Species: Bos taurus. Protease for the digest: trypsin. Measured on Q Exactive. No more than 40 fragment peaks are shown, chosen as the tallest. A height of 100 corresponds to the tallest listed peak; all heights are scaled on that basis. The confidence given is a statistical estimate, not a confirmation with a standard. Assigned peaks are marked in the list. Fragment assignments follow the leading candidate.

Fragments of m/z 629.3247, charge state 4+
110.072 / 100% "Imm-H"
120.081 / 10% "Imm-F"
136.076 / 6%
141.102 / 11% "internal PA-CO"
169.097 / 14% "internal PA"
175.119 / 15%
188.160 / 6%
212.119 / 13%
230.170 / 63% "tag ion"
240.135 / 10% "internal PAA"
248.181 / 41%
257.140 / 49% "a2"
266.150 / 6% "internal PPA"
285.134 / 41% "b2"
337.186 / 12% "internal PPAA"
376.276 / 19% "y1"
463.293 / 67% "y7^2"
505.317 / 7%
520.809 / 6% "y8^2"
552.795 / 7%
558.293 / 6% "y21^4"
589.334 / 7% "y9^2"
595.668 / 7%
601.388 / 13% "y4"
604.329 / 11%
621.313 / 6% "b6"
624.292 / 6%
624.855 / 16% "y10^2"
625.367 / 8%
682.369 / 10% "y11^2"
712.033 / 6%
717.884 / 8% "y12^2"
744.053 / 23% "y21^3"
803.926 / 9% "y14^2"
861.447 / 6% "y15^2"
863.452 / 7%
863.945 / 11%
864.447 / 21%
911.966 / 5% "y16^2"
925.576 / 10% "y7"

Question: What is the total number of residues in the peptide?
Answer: 23 residues in total.

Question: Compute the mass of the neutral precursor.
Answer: Applying (m/z − 1.00728) × 4 yields 2513.270 Da.

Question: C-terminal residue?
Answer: Lysine, symbol K.

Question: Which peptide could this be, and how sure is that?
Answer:
1. HFPPAAATDTAADAHDPARPGAK[+229.1629] (0.99)